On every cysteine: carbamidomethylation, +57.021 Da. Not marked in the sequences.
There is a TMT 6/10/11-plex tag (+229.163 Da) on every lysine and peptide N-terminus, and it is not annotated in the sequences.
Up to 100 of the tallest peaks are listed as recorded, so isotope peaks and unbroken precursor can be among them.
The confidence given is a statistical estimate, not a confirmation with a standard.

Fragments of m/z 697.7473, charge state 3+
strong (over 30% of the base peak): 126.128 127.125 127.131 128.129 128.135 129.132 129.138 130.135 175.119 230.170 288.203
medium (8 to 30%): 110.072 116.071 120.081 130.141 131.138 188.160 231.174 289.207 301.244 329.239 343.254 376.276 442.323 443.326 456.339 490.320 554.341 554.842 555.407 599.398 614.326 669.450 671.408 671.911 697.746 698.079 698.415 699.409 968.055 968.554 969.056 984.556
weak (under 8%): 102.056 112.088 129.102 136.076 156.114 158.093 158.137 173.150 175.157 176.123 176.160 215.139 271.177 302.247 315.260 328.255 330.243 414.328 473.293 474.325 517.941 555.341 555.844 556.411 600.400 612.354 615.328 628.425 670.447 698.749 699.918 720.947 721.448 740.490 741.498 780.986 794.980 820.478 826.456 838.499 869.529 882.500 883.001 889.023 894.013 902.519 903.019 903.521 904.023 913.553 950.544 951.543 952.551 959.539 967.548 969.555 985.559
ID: VLLNAEDKVFSEIR [0.99]
Modifications: only the fixed ones; Molecular formula: C89[13C]8H161N21[15N]2O27; Calculated mass: 2090.2141 Da; Precursor error: +2.8 ppm; Intensity explained: 78%; Bonds covered: 11 of 13; From protein: Vacuolar protein sorting-associated protein 33B (Vps33b, P59016); Protein positions: 277-290; Measured neutral mass: 2090.220 Da; Residues the ladder does not order: F10-E12
Identified fragments:
ion	m/z
intact tag	230.170
y2	288.203
tag reporter	129.132
tag reporter	130.135
tag reporter	128.129
tag reporter	128.135
tag reporter	129.138
y1	175.119
tag reporter	127.131
tag reporter	127.125
tag reporter	126.128
prec+++ isotope	698.079
b2	442.323
b1	329.239
tag reporter	130.141
tag reporter	131.138
prec+++ 2nd isotope	698.415
y7++	554.341
a1	301.244
y7++ isotope	554.842
prec+++	697.746
y2 isotope	289.207
imm. F	120.081
b8++ isotope	671.911
b3	555.407
intact tag isotope	231.174
b4	669.450
b7	984.556
b8++	671.408
b2 isotope	443.326
y1-NH3	158.093
b1 isotope	330.243
imm. E	102.056
b9++	720.947
b9++ isotope	721.448
b12++ 2nd isotope	903.521
imm. R-NH3	112.088
a2	414.328
b12++ isotope	903.019
y2-NH3	271.177
b7 isotope	985.559
b12++	902.519
internal DK	473.293
b3 isotope	556.411
a1 isotope	302.247
y7++ 2nd isotope	555.341
b6	869.529
b5	740.490
prec+++ 3rd isotope	698.749
b13-NH3++	950.544
y1 isotope	176.123
b12++ 3rd isotope	904.023
y7++ 3rd isotope	555.844
b5 isotope	741.498

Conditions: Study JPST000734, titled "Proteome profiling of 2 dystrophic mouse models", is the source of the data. Organism: Mus musculus. Conditions of this sample: strain: C57BL/6 background; material: tibialis anterior muscle; health: mixed: healthy and Duchenne muscular dystrophy models; time: 16 weeks of age; multiplexed genotypes: wild type, mdx, mdx52 (3 mice each); fraction: IEF fraction 60. Protease: trypsin. Fragmentation was carried out by HCD, with Q Exactive as the instrument.